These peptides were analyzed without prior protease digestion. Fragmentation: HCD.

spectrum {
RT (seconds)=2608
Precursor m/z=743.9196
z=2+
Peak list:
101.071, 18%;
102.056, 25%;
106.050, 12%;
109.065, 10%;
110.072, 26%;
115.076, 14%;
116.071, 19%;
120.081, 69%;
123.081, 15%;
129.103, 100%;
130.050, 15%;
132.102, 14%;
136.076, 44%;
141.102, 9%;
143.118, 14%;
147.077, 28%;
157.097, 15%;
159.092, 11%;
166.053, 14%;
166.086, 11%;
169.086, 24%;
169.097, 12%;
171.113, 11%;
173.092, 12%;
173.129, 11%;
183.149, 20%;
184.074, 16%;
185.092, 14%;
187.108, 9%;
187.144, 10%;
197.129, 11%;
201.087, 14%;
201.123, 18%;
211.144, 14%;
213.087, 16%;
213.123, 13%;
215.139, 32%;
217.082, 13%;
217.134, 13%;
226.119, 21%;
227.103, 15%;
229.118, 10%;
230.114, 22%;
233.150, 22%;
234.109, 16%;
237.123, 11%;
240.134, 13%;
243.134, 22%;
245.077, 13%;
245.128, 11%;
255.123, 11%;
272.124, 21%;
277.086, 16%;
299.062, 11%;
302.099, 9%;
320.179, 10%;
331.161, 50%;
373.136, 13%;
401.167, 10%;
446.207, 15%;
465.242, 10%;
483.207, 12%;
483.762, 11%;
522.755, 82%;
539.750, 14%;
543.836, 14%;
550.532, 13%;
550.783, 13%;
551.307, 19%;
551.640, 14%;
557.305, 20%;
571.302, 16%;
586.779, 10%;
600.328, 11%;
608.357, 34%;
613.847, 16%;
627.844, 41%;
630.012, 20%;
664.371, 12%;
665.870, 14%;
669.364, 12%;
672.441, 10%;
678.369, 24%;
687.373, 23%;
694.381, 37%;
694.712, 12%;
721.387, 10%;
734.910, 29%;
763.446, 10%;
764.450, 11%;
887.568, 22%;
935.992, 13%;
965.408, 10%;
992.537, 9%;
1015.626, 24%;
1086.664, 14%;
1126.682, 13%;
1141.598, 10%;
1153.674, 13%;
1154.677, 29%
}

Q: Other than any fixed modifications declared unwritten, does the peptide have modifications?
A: No modifications to list.

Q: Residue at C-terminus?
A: Leucine or isoleucine (L/I)

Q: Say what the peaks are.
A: [(101.071, "imm(Q)"), (102.056, "imm(E)"), (129.103, "a2"), (132.102, "y1"), (157.097, "b2"), (215.139, "y2-18"), (233.150, "y2"), (272.124, "b3"), (302.099, "internal GDE"), (373.136, "internal GDEA"), (401.167, "b4"), (543.836, "y10^2"), (571.302, "b11^2"), (608.357, "y11^2"), (627.844, "b12^2"), (665.870, "y12^2"), (669.364, "b13-18^2"), (672.441, "y6"), (678.369, "b13^2"), (694.381, "y13^2"), (734.910, "parent-18^2"), (887.568, "y8"), (1015.626, "y9"), (1086.664, "y10"), (1141.598, "b11")]

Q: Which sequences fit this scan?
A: VGDEAQSKRGILTL
Probability correct: 0.99

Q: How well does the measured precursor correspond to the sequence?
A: Calculation gives m/z 743.9148, hence an error of +6.4 ppm.